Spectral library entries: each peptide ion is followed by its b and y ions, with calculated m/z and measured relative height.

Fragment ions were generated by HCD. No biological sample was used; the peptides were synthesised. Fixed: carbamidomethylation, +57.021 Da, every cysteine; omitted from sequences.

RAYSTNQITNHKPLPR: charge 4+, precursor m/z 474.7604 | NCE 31
175.119	8	y1
241.658	5	y4++
272.172	12	y2
305.705	2	y5++
321.523	2	y8+++
347.169	6	b6++
374.235	15	y6++
385.256	2	y3
391.209	30	b3
411.199	4	b7++
431.256	7	y7++
478.241	36	b4
481.780	65	y8++
482.309	100	y4
518.265	3	b9++
538.322	44	y9++
579.289	29	b5
602.352	14	y10++
610.404	19	y5
659.373	12	y11++
693.331	18	b6
747.462	6	y6
821.390	11	b7
861.505	3	y7
962.553	5	y8
1075.637	1	y9

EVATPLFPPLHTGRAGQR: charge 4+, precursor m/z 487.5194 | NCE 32
175.119	7	y1
229.118	4	b2
294.827	2	y8+++
364.872	3	y10+++
373.207	3	y7++
397.223	32	y11+++
401.203	3	b4
441.736	5	y8++
446.246	3	y12+++
498.278	4	y9++
516.292	2	y14+++
546.805	47	y10++
595.331	100	y11++
668.865	47	y12++
725.407	16	y13++
745.406	2	y7
773.934	8	y14++

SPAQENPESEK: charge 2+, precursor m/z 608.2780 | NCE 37
147.113	35	y1
185.092	79	b2
256.129	33	b3
276.155	17	y2
363.187	52	y3
564.762	31	y10++
589.283	100	y5
703.326	37	y6
832.368	52	y7
960.427	32	y8
1031.464	68	y9

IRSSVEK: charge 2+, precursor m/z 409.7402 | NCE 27
147.113	48	y1
270.192	3	b2
276.155	11	y2
336.687	1	b6++
353.198	2	y6++
357.224	1	b3
444.257	15	b4
462.256	1	y4
543.325	56	b5
549.288	5	y5
672.367	100	b6
705.389	1	y6

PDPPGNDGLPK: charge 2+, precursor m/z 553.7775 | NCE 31
147.113	5	y1
213.087	16	b2
244.166	11	y2
310.140	3	b3
399.211	8	y8++
414.271	2	y4
447.738	100	y9++
505.251	1	y10++
643.341	2	y6
700.362	6	y7
797.415	15	y8
863.389	1	b9
894.468	17	y9
1009.495	2	y10